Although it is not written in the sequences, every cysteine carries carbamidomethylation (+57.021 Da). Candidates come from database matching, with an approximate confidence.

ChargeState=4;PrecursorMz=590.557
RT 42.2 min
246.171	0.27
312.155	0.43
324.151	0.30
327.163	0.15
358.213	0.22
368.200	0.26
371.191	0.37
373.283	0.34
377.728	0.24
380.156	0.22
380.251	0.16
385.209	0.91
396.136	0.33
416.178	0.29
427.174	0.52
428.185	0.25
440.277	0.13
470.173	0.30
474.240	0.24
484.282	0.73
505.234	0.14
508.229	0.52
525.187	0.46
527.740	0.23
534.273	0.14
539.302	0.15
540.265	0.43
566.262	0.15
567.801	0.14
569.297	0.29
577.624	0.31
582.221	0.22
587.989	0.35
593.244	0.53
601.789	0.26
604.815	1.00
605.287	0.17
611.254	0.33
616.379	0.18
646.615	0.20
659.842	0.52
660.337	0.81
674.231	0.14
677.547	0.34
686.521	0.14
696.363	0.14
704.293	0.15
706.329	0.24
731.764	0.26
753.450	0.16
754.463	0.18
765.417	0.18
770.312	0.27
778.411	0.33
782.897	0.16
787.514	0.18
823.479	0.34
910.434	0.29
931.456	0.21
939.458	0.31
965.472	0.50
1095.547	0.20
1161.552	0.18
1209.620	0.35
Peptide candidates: {"VGIDVPDVDIQGPDWHLKMPK": "good"}
Modified residues: none
Formula: C107H167N27O31S
Explained intensity: 30%
Backbone bonds with an ion: 8 of 20
Observed mass: 2358.199 Da
Order taken from the database: V1-D4, P6-D7, I10-Q11, G12-W15, L17-K21
Peak assignments: 616.38 (y5), 753.45 (y6), 604.82 (y10++), 782.90 (y13++), 385.21 (b4), 484.28 (b5), 696.36 (b7), 910.43 (b9), 567.80 (y9-NH3++), 659.84 (y11-H2O++), 660.34 (y11-NH3++), 312.16 (internal DVP), 540.27 (internal PDVDI)

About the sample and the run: The sample is from Ovis aries. The proteins underwent trypsin digestion. Acquisition instrument: timsTOF Pro.